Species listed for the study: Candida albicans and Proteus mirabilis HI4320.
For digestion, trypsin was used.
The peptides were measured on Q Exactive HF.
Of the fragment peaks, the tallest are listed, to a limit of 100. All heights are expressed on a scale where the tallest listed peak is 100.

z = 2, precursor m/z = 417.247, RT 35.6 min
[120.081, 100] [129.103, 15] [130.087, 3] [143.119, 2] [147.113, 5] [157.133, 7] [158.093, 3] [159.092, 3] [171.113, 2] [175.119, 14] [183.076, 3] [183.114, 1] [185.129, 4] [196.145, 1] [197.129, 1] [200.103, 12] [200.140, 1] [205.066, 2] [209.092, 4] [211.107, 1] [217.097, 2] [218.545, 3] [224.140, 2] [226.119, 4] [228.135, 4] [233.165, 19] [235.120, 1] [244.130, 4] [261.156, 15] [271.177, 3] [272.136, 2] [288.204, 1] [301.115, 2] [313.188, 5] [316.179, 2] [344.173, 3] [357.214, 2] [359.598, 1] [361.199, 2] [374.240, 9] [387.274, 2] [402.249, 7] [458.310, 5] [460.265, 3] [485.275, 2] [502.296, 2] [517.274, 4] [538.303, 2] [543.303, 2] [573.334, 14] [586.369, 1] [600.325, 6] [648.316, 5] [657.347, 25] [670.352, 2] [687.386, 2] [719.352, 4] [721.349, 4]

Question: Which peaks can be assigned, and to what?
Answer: 147.113 = y1; 374.240 = y3; 502.296 = y4; 261.156 = b2; 573.334 = b5; 687.386 = b6; 129.103 = y1-H2O; 130.087 = y1-NH3; 244.130 = y2-NH3; 357.214 = y3-NH3; 485.275 = y4-NH3; 670.352 = b6-NH3; 233.165 = a2; 157.133 = int. LA-CO; 185.129 = int. LA; 200.103 = int. AQ; 200.140 = int. LN-CO; 228.135 = int. LN; 313.188 = int. LAQ; 120.081 = imm(F)

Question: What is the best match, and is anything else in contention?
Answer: FLAQLNK (0.95)

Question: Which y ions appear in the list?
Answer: y1, y3 and y4.

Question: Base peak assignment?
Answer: Peak at m/z 120.081, assigned imm(F): the immonium ion of phenylalanine.

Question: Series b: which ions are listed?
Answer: b2, b5 and b6.

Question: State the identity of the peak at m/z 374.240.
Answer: What appears at m/z 374.240 is y3, namely the last 3 residues (LNK), charge 1+.